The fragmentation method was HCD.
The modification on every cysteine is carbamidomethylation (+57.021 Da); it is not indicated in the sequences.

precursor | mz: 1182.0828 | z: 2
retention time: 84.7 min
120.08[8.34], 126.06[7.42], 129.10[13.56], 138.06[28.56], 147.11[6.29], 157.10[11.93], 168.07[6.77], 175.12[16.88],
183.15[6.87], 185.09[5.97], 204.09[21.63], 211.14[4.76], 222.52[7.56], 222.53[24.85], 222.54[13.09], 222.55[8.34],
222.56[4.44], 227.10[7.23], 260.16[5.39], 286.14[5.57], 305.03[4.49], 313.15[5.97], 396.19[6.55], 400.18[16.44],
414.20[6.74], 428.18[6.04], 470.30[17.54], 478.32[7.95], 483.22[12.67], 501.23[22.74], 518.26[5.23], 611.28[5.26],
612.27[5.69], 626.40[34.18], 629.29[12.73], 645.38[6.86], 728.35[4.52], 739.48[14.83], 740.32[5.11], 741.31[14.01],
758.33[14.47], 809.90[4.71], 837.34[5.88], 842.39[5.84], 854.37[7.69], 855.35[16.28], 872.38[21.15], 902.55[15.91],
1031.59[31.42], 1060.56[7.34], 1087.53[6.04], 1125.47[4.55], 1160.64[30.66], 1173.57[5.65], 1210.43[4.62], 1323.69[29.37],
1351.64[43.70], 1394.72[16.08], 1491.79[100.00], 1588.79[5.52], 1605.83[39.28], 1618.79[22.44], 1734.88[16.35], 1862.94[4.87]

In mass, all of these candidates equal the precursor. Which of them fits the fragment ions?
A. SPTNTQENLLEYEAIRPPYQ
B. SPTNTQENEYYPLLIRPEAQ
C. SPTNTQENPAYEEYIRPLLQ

The answer is C, SPTNTQENPAYEEYIRPLLQ.

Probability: 99%
Interpreted peaks: a2 at 157.10; internal PL-28 at 183.15; b2 at 185.09; internal PL at 211.14; y2 at 260.16; b3 at 286.14; internal PTN at 313.15; b4 at 400.18; internal PTNT at 414.20; y4 at 470.30; b5-18 at 483.22; b5 at 501.23; b6-18 at 611.28; b6-17 at 612.27; y5 at 626.40; b6 at 629.29; y6 at 739.48; b7-18 at 740.32; b7-17 at 741.31; b7 at 758.33; b8-18 at 854.37; b8-17 at 855.35; b8 at 872.38; y7 at 902.55; y8 at 1031.59; y9 at 1160.64; precursor-17(2+) at 1173.57; y10 at 1323.69; y12 at 1491.79; y13-17 at 1588.79; y13 at 1605.83; y14 at 1734.88; y15 at 1862.94